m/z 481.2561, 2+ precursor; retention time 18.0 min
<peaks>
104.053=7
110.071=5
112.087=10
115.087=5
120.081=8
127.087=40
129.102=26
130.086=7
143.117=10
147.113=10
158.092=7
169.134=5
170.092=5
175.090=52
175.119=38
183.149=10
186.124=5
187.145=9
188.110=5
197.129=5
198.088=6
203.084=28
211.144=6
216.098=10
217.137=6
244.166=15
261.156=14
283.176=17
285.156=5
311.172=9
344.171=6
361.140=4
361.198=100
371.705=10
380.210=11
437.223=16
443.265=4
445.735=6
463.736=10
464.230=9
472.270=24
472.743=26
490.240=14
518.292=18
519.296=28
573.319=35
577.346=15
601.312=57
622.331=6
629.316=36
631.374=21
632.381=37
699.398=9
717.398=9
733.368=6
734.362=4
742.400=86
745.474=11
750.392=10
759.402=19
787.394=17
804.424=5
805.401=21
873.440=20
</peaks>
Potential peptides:
1) AMLREWR (prob. 95%)
PTMs: none
Elemental formula: C42H68N14O10S
Calculated mass: 960.4964 Da
Error: +1.3 ppm
Explained intensity: 54%
Cleavages seen: 5 of 6
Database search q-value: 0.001
Source protein: Cell divisionFtsK/SpoIIIE (Amuc_2076, B2UPB4)
Residues: 171-177
Organism: Akkermansia muciniphila
Order not fixed by the main ion series: L3-R4
Explained peaks:
175.119 → y1
361.198 → y2
490.240 → y3
445.735 → y6²⁺
203.084 → b2
472.270 → b4
601.312 → b5
787.394 → b6
158.092 → y1-NH3
344.171 → y2-NH3
629.316 → y4-NH3
742.400 → y5-NH3
371.705 → y5-NH3²⁺
873.440 → y6-NH3
437.223 → y6-NH3²⁺
175.090 → a2
573.319 → a5
472.743 → precursor-NH3²⁺
104.053 → Imm-M
112.087 → Imm-R-NH3
Likely co-fragmented peptide: GGTILGTVNK (2+, m/z 480.28): y1 147.113, b3 216.098, y2 261.156, y5 518.292, y6 631.374, b8 699.398

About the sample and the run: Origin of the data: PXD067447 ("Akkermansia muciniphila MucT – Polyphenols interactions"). Organism of origin: Akkermansia muciniphila ATCC BAA-835. Experimental condition: strain: MucT (ATCC BAA-835); material: cells; medium: basal medium; treatment: vehicle control; time: 21 h. Cleavage enzyme: trypsin. The mass spectrometer used was Orbitrap Exploris 480, with HCD as the fragmentation method.